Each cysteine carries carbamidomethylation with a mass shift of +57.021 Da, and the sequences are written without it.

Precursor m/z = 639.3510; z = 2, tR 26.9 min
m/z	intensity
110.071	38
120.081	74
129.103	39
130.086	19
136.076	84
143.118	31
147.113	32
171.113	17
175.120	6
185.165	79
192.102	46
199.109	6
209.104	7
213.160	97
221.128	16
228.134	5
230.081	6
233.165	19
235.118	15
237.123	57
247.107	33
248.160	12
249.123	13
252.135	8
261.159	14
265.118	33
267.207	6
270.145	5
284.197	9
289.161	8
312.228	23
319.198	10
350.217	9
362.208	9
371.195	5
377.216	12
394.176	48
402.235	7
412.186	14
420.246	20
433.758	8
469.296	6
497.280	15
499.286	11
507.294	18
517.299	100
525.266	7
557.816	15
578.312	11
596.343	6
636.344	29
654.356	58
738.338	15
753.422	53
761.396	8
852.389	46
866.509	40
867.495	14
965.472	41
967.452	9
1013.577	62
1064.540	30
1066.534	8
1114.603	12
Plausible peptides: {"YTFLVHPTATK": "99%"}
Chemical formula: C61H92N14O16
Precursor error: +4.6 ppm
Intensity explained: 67%
Cleavages seen: 10 of 10
Protein match: Large ribosomal subunit protein uL23 (rplW, B0MGT9)
Location: 28-38
Peaks accounted for: 110.071 = immonium H | 120.081 = immonium F | 129.103 = y1-H2O | 130.086 = y1-NH3 | 136.076 = immonium Y | 147.113 = y1 | 171.113 = internal PT-CO | 199.109 = internal PT | 221.128 = internal TF-CO | 233.165 = internal FL-CO | 235.118 = internal HP | 237.123 = a2 | 247.107 = b2-H2O | 248.160 = y2 | 249.123 = internal TF | 252.135 = internal PTA-H2O | 261.159 = internal FL | 265.118 = b2 | 270.145 = internal PTA | 319.198 = y3 | 350.217 = internal LVH | 362.208 = internal TFL | 371.195 = internal PTAT | 377.216 = y7²⁺ | 394.176 = b3-H2O | 402.235 = y4-H2O | 412.186 = b3 | 420.246 = y4 | 433.758 = y8²⁺ | 499.286 = y5-H2O | 507.294 = y9²⁺ | 517.299 = y5 | 525.266 = b4 | 557.816 = y10²⁺ | 636.344 = y6-H2O | 654.356 = y6 | 753.422 = y7 | 761.396 = b6 | 866.509 = y8 | 1013.577 = y9
Further peaks fit a co-eluting peptide: VLVINCGSSSLK/2 at m/z 638.85, with 213.160 = b2 | 312.228 = b3 | 578.312 = y6 | 852.389 = y8 | 965.472 = y9 | 1064.540 = y10

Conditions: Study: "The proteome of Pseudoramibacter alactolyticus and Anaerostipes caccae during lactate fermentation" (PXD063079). Species in the dataset: Anaerostipes caccae and Pseudoramibacter alactolyticus. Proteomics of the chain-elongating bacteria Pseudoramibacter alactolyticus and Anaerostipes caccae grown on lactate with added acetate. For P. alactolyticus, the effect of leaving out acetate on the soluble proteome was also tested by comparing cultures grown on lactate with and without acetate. The sample: material: cells; time: mid-exponential phase. Digestion enzyme: trypsin. The fragmentation method was HCD, and the measurements were made on Q Exactive.